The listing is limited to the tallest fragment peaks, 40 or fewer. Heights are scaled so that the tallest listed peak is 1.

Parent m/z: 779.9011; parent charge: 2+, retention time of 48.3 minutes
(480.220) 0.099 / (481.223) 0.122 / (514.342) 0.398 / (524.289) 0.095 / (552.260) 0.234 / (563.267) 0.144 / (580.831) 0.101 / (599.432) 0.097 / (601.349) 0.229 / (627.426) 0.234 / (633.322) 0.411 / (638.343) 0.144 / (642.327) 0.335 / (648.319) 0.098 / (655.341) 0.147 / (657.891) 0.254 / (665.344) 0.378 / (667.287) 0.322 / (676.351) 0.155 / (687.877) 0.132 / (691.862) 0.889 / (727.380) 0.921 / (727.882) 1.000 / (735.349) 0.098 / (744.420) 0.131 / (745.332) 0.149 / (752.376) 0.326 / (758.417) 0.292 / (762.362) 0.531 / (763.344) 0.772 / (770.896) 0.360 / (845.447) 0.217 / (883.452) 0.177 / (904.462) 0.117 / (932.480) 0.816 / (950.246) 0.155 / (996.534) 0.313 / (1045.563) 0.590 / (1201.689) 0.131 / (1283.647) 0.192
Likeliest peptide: QAIDAGVDIIDTAVAS (90%)
Chemical formula: C66H111N17O26
Calculated mass: 1557.7886 Da
Backbone bonds with an ion: 4 of 15
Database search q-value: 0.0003
Protein: Pyruvate carboxylase (pycA, A0A0H3JRU9)
Position in protein: 755-770
Protein's organism: Staphylococcus aureus
Observed mass: 1557.788 Da
Fragment ions: 563.267: y(6), 655.341: b(7), 676.351: y(7), 770.896: p-H2O++, 883.452: b(9), 904.462: y(9), 996.534: b(10), 1283.647: b(13)

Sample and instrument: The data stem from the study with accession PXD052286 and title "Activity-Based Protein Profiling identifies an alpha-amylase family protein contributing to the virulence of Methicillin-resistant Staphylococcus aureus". Origin (species): Staphylococcus aureus. Experimental condition: strain: USA300 JE2; material: cells; medium: tryptic soy agar with 100 mM MgCl2; time: 24 h growth; extract: streptavidin enrichment of probe-labelled proteins. Cleaved with trypsin. The mass spectrometer used was LTQ Orbitrap, with CID as the fragmentation method.